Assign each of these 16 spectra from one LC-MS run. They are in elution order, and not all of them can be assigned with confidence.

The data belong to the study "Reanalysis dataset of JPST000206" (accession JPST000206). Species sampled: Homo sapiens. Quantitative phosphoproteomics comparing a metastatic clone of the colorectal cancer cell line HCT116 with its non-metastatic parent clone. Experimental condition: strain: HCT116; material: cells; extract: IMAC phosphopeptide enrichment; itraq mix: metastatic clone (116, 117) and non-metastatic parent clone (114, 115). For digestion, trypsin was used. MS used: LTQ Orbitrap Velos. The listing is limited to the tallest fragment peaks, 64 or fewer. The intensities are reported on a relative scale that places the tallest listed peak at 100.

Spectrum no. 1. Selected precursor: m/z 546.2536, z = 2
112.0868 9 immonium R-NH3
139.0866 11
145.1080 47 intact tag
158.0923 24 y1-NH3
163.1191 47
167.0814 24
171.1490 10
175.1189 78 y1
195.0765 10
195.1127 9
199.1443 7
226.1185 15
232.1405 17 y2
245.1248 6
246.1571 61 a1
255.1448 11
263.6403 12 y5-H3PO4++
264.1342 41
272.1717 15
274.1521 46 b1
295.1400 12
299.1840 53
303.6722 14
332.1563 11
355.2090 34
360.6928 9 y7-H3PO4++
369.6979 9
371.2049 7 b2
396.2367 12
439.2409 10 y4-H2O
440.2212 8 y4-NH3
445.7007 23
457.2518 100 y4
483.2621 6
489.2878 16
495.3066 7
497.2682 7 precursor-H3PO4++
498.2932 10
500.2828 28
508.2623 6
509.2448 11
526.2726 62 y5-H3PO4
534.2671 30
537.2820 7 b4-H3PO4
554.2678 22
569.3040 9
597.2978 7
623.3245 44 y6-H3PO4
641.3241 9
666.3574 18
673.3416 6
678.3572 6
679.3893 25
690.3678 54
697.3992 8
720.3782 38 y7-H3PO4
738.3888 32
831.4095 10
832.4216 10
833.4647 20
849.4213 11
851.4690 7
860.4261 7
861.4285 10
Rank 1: (itraq4)-EPPS(ph)PQGR
Conf.: strong, 95%
Modifications: an iTRAQ 4-plex tag on the N-terminus and phosphorylation on S4
Calculated mass: 1090.4930 Da
Explained intensity: 44%
Bonds covered: 5 of 7
Protein match: MAP kinase-activating death domain protein (MADD, Q8WXG6)

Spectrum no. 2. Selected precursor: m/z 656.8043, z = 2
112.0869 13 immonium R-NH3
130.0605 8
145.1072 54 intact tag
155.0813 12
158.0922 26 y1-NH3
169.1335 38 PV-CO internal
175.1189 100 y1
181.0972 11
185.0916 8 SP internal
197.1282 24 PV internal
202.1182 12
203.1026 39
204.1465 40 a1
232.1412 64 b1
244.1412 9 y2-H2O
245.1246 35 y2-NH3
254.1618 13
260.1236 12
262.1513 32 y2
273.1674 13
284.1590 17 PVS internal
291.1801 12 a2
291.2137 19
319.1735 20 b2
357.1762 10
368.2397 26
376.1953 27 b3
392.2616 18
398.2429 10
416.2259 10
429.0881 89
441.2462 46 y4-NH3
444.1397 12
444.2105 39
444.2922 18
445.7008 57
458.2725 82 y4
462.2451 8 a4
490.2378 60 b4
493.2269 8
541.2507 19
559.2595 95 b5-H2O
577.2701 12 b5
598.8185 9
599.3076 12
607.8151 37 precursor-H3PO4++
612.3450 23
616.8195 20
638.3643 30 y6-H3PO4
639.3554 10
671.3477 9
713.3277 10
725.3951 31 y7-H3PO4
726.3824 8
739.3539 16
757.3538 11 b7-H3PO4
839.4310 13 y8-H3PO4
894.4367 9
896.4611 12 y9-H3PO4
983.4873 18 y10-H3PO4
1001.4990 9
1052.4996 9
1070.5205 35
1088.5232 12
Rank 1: (itraq4)-SSGNSPT(ph)PVSR
Conf.: strong, 85%
Other candidates: (itraq4)-SSGNS(ph)PTPVSR (very weak, 10%)
Too few site-determining ions to place the modification firmly.
Modifications: an iTRAQ 4-plex tag on the N-terminus and phosphorylation on T7
Calculated mass: 1311.5942 Da
Explained intensity: 60%
Bonds covered: 8 of 10
Protein match: BAG family molecular chaperone regulator 4 (BAG4, O95429)

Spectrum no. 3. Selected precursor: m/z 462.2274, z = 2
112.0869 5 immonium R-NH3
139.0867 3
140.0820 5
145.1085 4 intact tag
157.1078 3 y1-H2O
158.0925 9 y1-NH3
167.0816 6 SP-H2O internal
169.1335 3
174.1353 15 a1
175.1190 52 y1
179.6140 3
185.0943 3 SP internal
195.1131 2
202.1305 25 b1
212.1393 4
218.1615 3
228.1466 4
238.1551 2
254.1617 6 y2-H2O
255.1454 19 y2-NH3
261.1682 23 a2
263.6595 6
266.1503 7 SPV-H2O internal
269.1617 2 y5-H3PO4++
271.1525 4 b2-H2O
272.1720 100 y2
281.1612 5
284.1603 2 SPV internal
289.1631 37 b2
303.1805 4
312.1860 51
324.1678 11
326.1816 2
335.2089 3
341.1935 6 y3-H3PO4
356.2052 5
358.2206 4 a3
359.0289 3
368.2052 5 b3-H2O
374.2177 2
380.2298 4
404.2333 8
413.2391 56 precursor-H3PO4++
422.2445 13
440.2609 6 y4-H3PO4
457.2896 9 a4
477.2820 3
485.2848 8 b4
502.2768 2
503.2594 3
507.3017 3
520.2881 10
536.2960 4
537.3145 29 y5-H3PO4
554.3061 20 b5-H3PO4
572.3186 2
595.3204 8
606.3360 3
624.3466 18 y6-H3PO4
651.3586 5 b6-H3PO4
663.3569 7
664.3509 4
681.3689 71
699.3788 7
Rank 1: (itraq4)-GSPVS(ph)PR
Conf.: strong, 95%
Modifications: an iTRAQ 4-plex tag on the N-terminus and phosphorylation on S5
Calculated mass: 922.4395 Da
Explained intensity: 64%
Bonds covered: 5 of 6
Protein match: Mediator of DNA damage checkpoint protein 1 (MDC1, Q14676)

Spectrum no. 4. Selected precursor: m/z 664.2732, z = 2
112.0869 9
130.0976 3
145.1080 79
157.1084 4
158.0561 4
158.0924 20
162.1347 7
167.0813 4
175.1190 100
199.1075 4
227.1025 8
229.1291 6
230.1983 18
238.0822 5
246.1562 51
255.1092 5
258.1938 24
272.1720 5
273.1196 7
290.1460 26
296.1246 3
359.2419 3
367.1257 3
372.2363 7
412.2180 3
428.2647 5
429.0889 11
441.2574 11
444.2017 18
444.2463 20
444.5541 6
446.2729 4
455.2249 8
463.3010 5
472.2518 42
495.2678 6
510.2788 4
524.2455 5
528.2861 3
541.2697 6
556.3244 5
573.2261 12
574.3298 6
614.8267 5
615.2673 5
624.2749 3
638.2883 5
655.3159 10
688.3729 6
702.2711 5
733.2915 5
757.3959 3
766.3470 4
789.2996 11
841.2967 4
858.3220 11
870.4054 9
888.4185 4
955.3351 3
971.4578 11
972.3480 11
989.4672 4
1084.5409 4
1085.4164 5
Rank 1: unknown

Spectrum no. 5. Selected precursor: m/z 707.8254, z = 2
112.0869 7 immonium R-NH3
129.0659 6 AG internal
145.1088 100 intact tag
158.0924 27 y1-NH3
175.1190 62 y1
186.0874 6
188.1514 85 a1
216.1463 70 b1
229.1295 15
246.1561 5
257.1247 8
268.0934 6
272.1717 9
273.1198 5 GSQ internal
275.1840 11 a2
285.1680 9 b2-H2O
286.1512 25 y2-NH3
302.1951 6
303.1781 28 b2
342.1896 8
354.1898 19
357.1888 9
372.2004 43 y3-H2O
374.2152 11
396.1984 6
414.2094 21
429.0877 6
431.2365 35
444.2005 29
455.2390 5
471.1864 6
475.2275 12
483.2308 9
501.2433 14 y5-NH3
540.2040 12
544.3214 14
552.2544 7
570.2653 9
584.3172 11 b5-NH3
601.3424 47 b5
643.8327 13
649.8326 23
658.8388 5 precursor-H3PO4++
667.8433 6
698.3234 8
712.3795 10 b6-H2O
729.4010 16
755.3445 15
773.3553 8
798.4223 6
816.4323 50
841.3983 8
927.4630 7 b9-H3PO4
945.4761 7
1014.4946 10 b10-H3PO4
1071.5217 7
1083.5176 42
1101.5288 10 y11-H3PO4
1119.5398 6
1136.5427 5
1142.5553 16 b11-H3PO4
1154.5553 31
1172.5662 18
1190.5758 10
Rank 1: (itraq4)-ASVAQES(ph)AGSQR
Conf.: weak, 55%
Other candidates: (itraq4)-ASVAQESAGS(ph)QR (very weak, 35%)
Too few site-determining ions to place the modification firmly.
Protein match: Low-density lipoprotein receptor-related protein 11 (LRP11, Q86VZ4)

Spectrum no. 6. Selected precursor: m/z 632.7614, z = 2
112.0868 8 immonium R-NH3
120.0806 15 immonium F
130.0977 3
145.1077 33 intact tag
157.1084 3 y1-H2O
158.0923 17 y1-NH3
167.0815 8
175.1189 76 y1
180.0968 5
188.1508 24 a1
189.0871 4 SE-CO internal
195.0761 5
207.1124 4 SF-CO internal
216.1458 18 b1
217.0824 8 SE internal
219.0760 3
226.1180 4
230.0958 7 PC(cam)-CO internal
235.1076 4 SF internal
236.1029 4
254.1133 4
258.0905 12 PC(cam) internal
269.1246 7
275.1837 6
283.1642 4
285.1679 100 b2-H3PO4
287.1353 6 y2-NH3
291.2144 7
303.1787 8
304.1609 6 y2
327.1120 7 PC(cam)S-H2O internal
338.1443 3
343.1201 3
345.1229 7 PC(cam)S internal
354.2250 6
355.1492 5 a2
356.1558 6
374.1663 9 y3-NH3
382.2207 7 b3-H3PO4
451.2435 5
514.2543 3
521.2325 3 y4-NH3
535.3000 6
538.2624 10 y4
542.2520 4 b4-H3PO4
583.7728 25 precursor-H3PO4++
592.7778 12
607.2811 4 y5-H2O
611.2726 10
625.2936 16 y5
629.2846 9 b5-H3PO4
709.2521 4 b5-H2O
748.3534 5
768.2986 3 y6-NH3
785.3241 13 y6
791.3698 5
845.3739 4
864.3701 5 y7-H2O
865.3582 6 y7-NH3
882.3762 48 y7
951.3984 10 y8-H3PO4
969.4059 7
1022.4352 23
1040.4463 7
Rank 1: (itraq4)-AS(ph)PC(cam)SFSER
Conf.: very strong, 99%
Modifications: an iTRAQ 4-plex tag on the N-terminus, phosphorylation on S2 and carbamidomethylation on C4
Calculated mass: 1263.5077 Da
Explained intensity: 75%
Bonds covered: 7 of 8
Protein match: Brain-enriched guanylate kinase-associated protein (BEGAIN, Q9BUH8)

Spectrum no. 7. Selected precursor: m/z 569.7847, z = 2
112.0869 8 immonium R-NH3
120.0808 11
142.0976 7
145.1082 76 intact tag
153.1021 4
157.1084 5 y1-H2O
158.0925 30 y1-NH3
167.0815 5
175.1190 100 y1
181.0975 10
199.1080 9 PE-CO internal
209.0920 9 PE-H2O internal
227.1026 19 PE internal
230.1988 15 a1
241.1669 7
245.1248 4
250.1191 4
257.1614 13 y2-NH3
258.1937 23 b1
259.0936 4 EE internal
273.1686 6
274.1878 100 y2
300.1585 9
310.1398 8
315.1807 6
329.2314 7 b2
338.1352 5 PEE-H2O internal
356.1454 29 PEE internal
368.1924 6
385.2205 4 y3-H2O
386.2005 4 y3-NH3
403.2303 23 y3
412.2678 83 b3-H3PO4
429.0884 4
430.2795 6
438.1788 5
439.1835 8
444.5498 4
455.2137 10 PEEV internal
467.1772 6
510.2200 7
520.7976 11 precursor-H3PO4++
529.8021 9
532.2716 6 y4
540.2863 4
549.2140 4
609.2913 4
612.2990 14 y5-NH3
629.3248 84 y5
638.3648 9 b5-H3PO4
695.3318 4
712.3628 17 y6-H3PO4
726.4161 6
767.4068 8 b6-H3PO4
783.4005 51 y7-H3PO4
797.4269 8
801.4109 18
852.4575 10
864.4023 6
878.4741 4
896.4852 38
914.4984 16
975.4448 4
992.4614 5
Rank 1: (itraq4)-IAT(ph)PEEVR
Conf.: very strong, 99%
Modifications: an iTRAQ 4-plex tag on the N-terminus and phosphorylation on T3
Calculated mass: 1137.5553 Da
Explained intensity: 74%
Bonds covered: 7 of 7
Protein match: Bromodomain adjacent to zinc finger domain protein 2A (BAZ2A, Q9UIF9)

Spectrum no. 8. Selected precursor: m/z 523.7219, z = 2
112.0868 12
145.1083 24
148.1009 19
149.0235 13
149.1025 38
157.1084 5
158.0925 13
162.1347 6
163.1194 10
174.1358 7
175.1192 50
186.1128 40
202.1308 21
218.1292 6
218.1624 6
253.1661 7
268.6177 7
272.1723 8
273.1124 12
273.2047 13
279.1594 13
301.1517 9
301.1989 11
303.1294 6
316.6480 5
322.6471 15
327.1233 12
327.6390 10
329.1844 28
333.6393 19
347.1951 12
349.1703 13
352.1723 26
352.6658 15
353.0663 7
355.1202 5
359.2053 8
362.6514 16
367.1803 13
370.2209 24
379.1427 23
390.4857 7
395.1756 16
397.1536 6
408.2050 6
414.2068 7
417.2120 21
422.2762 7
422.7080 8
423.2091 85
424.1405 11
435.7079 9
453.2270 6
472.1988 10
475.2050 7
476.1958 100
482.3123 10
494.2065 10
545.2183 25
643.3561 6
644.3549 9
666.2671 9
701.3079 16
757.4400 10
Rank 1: unidentified

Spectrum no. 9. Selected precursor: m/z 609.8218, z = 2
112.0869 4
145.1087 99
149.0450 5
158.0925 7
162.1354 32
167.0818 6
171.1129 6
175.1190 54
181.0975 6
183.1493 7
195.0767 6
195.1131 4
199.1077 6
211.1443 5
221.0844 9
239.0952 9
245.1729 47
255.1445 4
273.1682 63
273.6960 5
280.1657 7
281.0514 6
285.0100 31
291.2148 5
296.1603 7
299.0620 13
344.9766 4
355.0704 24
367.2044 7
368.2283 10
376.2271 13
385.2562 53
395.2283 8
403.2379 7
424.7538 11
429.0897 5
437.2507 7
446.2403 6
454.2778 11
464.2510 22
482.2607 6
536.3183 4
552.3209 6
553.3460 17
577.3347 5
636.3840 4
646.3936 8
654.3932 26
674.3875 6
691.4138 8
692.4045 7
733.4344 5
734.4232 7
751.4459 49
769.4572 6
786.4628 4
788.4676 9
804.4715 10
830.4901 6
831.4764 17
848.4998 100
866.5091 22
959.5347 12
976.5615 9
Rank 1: no reliable match

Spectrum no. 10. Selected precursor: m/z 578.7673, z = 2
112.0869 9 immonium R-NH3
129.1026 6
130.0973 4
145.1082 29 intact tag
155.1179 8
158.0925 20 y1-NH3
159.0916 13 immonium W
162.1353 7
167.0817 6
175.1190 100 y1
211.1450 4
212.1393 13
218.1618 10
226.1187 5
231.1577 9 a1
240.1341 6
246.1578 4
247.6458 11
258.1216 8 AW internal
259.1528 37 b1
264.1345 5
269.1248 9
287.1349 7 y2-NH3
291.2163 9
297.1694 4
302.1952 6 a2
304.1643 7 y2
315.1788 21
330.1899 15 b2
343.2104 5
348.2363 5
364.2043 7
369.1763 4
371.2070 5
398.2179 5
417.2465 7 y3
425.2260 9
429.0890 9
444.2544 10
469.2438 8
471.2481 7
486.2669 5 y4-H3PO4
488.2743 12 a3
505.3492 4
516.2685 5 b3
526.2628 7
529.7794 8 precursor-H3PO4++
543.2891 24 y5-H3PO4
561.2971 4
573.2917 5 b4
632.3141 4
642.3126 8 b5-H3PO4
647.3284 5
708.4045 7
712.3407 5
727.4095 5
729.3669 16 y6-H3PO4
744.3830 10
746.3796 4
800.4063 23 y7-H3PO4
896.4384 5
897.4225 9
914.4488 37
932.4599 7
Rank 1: (itraq4)-NAWGS(ph)IER
Conf.: very strong, 98%
Modifications: an iTRAQ 4-plex tag on the N-terminus and phosphorylation on S5
Calculated mass: 1155.5196 Da
Explained intensity: 54%
Bonds covered: 7 of 7
Protein match: Very large A-kinase anchor protein (CRYBG3, Q68DQ2)

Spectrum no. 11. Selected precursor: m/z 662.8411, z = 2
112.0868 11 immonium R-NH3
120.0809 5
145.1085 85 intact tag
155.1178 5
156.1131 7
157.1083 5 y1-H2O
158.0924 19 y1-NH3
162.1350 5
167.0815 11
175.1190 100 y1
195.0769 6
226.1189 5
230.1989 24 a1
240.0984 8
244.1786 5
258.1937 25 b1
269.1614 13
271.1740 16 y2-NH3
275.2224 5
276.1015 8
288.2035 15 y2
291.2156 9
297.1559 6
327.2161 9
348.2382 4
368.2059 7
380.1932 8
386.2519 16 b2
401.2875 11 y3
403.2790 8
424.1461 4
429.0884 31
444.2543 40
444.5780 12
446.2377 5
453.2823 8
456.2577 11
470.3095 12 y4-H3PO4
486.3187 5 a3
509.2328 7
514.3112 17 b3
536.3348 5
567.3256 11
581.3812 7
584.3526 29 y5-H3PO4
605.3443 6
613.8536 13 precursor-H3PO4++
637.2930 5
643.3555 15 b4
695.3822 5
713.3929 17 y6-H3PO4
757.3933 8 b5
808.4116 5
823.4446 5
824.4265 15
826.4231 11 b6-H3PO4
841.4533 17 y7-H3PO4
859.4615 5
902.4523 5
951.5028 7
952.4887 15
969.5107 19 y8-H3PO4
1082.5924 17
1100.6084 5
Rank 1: (itraq4)-LQQENS(ph)ILR
Conf.: very strong, 99%
Modifications: an iTRAQ 4-plex tag on the N-terminus and phosphorylation on S6
Calculated mass: 1323.6670 Da
Explained intensity: 57%
Bonds covered: 8 of 8

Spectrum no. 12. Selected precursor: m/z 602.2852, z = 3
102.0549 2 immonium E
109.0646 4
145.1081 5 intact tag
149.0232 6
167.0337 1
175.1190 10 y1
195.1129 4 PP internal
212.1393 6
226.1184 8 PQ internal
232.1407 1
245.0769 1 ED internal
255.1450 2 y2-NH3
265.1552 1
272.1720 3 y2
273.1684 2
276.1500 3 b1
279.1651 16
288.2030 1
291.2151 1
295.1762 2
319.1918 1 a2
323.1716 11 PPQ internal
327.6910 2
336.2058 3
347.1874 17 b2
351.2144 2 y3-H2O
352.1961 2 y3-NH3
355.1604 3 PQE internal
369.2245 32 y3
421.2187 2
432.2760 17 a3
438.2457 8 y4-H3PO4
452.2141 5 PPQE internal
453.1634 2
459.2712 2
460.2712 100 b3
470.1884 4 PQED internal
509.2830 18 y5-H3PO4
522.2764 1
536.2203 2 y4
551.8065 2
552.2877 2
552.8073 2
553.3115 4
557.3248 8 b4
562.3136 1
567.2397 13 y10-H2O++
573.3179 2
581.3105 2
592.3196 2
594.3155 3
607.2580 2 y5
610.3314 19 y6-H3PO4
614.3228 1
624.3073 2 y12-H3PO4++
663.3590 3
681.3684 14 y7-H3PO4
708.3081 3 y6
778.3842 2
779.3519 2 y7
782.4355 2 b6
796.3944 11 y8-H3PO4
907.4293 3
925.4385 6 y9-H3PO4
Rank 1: (itraq4)-MALPPQEDATAS(ph)PPR
Conf.: very strong, 99%
Modifications: an iTRAQ 4-plex tag on the N-terminus and phosphorylation on S12
Calculated mass: 1803.8348 Da
Explained intensity: 80%
Bonds covered: 12 of 14
Protein match: Serine/arginine repetitive matrix protein 2 (SRRM2, Q9UQ35)

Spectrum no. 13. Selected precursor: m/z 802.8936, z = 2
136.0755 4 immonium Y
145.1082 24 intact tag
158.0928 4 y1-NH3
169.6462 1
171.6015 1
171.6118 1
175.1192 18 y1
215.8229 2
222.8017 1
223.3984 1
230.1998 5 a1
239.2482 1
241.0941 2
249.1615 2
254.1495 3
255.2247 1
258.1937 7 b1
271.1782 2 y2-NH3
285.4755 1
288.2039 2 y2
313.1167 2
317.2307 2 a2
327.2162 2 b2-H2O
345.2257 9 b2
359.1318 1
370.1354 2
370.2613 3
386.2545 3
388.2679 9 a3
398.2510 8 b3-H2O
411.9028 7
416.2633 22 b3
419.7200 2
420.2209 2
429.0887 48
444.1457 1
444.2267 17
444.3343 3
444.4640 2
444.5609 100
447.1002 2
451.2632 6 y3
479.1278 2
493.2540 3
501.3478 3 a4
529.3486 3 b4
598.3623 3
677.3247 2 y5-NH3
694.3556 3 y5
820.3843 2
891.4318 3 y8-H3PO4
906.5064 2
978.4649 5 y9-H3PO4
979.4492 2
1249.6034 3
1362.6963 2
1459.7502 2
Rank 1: (itraq4)-LSALSAGS(ph)NEYLR
Conf.: strong, 85%
Other candidates: (itraq4)-LSALS(ph)AGSNEYLR (very weak, 15%)
Too few site-determining ions to place the modification firmly.
Modifications: an iTRAQ 4-plex tag on the N-terminus and phosphorylation on S8
Calculated mass: 1603.7729 Da
Explained intensity: 38%
Bonds covered: 8 of 12
Protein match: Mitogen-activated protein kinase kinase kinase 5 (MAP3K5, Q99683)

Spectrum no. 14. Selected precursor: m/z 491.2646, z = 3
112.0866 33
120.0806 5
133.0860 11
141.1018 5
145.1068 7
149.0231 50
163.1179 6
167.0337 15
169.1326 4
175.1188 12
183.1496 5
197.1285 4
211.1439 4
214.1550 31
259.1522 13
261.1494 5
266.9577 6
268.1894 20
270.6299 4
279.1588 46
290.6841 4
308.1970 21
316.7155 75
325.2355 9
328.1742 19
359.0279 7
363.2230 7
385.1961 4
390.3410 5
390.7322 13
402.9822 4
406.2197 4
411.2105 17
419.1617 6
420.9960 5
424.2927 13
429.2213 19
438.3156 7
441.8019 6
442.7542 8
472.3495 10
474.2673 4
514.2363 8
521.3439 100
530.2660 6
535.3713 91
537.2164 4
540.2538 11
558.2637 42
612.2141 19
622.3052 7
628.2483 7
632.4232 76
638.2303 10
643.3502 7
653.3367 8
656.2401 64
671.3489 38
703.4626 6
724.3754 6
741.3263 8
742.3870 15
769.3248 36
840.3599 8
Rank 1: unknown

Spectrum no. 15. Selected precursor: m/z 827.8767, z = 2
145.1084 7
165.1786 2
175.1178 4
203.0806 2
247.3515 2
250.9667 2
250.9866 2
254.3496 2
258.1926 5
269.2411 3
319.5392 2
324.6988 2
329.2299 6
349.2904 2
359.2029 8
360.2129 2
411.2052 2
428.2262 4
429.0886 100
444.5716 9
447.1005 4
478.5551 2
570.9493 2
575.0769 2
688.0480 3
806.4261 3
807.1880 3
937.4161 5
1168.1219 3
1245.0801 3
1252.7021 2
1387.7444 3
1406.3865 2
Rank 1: no reliable match

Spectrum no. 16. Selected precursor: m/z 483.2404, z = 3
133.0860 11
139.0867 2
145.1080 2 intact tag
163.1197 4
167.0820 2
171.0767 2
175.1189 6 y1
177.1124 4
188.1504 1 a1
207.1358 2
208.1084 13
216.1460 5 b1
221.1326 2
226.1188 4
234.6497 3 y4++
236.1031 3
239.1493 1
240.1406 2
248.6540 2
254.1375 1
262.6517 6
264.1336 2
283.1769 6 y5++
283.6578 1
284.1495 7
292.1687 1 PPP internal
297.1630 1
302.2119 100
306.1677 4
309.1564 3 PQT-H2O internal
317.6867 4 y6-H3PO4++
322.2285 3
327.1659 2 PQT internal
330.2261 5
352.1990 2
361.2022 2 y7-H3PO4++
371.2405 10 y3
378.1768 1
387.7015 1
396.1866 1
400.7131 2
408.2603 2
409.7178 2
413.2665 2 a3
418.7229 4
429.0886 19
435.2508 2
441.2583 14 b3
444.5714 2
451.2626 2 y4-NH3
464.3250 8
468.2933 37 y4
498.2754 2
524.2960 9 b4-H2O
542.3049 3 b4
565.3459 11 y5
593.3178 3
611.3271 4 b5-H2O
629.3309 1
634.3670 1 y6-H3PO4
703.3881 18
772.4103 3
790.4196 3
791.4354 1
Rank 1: (itraq4)-APQTSSS(ph)PPPVR
Conf.: strong, 90%
Modifications: an iTRAQ 4-plex tag on the N-terminus and phosphorylation on S7
Calculated mass: 1446.6990 Da
Explained intensity: 32%
Bonds covered: 7 of 11
Protein match: Serine/arginine repetitive matrix protein 1 (SRRM1, Q8IYB3)